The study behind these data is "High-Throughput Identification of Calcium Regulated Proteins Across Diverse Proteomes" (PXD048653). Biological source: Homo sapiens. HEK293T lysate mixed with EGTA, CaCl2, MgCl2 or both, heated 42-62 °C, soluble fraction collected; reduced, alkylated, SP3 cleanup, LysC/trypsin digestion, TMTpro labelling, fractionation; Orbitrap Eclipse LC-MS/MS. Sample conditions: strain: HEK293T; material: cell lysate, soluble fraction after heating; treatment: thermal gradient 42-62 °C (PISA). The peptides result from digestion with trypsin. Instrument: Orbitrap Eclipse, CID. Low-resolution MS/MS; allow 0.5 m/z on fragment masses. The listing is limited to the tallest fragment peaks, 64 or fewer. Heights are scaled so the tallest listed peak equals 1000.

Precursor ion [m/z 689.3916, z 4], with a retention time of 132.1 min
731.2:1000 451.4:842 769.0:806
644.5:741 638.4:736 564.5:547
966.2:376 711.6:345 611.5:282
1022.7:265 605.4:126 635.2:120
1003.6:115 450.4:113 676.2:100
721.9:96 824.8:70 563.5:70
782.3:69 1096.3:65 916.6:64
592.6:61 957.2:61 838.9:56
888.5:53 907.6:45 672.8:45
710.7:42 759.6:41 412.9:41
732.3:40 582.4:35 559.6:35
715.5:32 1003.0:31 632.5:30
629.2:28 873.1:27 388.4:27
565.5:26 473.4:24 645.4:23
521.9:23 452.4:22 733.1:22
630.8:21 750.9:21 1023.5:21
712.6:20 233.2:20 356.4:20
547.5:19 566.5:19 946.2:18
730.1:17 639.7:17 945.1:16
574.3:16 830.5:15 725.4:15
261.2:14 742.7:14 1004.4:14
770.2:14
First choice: [TMTpro]-AQIHQFREDSLDSVLFLK[TMTpro] [very high]
Share of listed intensity explained: 69%
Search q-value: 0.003
Source protein: Cullin-4B (CUL4B, Q13620)
Order not shown by the fragments: A1-D9, S10-L11
Ions assigned:
731.2  b16^3
451.4  y1
769.0  b17^3
644.5  b14^3
564.5  y2
966.2  b14^2
711.6  y3
611.5  b13^3
1022.7  b15^2
824.8  y4
563.5  y7^2
1096.3  b16^2
916.6  b13^2
412.9  y4^2
715.5  b9^2
873.1  b12^2
565.5  y2 isotope
452.4  y1 isotope
712.6  y3 isotope